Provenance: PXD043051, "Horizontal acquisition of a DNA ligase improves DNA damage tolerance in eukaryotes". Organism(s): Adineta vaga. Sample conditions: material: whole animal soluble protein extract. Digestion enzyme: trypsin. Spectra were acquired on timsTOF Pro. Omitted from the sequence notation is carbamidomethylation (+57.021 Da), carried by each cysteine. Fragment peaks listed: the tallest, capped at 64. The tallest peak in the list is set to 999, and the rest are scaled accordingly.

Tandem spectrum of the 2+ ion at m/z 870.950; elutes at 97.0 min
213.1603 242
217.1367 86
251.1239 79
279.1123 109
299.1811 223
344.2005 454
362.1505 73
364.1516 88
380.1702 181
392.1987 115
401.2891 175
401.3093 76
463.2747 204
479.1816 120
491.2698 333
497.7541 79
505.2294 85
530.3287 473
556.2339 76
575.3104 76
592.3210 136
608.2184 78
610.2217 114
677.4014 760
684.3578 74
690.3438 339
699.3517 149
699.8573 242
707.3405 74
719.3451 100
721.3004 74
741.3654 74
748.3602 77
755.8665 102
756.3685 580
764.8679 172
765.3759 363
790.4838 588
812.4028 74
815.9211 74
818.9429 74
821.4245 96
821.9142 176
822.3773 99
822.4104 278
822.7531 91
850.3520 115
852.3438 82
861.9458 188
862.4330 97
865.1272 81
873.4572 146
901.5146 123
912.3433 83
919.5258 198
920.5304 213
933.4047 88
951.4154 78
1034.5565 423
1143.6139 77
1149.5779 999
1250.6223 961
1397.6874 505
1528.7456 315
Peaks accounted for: 401.2891 (y3) | 530.3287 (y4) | 677.4014 (y5) | 790.4838 (y6) | 919.5258 (y7) | 1034.5565 (y8) | 1149.5779 (y9) | 1250.6223 (y10) | 1397.6874 (y11) | 699.3517 (y11++) | 1528.7456 (y12) | 764.8679 (y12++) | 821.4245 (y13++) | 213.1603 (b2) | 344.2005 (b3) | 491.2698 (b4) | 592.3210 (b5) | 707.3405 (b6) | 822.3773 (b7) | 951.4154 (b8) | 901.5146 (y7-H2O) | 690.3438 (y11-H2O++) | 755.8665 (y12-H2O++) | 756.3685 (y12-NH3++) | 812.4028 (y13-H2O++) | 933.4047 (b8-H2O) | 463.2747 (a4) | 861.9458 (precursor-H2O++) | 862.4330 (precursor-NH3++) | 364.1516 (FTD internal) | 392.1987 (LMF internal) | 479.1816 (FTDD internal) | 505.2294 (DELF internal) | 699.8573 (y11++ isotope) | 920.5304 (y7 isotope)
Suggested sequence: VLMFTDDELFEILR
Estimated probability: 0.99
Bonds covered: 11 of 13; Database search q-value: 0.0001; Order taken from the database: I12-R14